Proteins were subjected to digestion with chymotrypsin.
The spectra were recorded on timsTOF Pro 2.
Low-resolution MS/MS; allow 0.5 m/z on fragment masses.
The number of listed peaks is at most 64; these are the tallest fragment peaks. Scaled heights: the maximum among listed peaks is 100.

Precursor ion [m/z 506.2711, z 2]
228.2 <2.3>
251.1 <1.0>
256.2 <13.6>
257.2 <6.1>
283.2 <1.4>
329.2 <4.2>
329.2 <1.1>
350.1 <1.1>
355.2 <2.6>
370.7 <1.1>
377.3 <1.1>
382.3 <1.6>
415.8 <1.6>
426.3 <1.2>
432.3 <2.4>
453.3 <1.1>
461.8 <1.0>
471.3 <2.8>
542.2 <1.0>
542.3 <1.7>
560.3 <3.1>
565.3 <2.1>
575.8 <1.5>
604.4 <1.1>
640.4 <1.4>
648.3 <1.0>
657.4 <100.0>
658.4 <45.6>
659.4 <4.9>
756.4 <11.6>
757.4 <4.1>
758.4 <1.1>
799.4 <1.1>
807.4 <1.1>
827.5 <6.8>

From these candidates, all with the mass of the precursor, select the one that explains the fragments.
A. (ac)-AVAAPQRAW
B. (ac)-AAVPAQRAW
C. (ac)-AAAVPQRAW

The answer is C, (ac)-AAAVPQRAW. Looking at matched b and y ions, we get 7 for A, 4 for B and 9 for C.

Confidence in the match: almost certain
Identified fragments: y3 (432.3), y4 (560.3), y5 (657.4), y5(2+) (329.2), y6 (756.4), y7 (827.5), b3 (256.2), b4 (355.2), a3 (228.2), y5+i (658.4), y6+i (757.4)